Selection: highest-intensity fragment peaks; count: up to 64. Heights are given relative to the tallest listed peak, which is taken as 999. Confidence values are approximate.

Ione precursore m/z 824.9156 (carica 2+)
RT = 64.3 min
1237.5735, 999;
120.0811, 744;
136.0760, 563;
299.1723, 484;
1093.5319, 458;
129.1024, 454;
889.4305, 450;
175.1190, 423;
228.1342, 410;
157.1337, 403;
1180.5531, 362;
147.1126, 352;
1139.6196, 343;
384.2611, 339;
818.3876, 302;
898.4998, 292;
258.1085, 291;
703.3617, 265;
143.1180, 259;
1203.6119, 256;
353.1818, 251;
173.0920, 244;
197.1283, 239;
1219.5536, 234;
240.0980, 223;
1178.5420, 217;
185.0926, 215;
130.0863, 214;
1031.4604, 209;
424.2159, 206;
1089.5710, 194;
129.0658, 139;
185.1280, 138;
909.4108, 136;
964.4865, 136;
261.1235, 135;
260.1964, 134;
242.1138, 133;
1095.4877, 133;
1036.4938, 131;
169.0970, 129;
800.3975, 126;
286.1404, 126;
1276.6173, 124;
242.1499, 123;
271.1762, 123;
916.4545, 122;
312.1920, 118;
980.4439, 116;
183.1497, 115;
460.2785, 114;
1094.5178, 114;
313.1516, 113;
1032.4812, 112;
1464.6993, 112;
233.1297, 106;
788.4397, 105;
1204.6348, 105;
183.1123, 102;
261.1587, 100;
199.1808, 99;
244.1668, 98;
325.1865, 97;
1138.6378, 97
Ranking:
- ALGGLGSGFADNEAELK | 99%
Theoretical neutral mass: 1647.8104 Da
Intensity explained: 47%
Precursor neutral mass: 1647.817 Da
Order taken from the database: A1-L2, N12-E13, A14-E15
Fragment assignments:
* 120.0811 = imm. F
* 129.1024 = y1-H2O
* 130.0863 = y1-NH3
* 147.1126 = y1
* 157.1337 = a2
* 185.1280 = b2
* 228.1342 = int(LGG)
* 242.1499 = b3
* 260.1964 = y2
* 271.1762 = a4
* 299.1723 = b4
* 460.2785 = y4
* 703.3617 = y6
* 818.3876 = y7
* 889.4305 = y8
* 1036.4938 = y9
* 1093.5319 = y10
* 1180.5531 = y11
* 1219.5536 = y12-H2O
* 1237.5735 = y12
* 1464.6993 = y15

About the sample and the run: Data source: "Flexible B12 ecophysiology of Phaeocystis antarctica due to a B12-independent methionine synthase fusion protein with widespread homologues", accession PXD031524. In terms of species, the sample is from Phaeocystis antarctica. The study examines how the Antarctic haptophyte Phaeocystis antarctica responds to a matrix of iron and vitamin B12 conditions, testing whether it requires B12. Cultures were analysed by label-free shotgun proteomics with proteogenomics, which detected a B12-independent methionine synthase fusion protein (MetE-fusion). Enzyme: trypsin. The measurements were made on Q Exactive.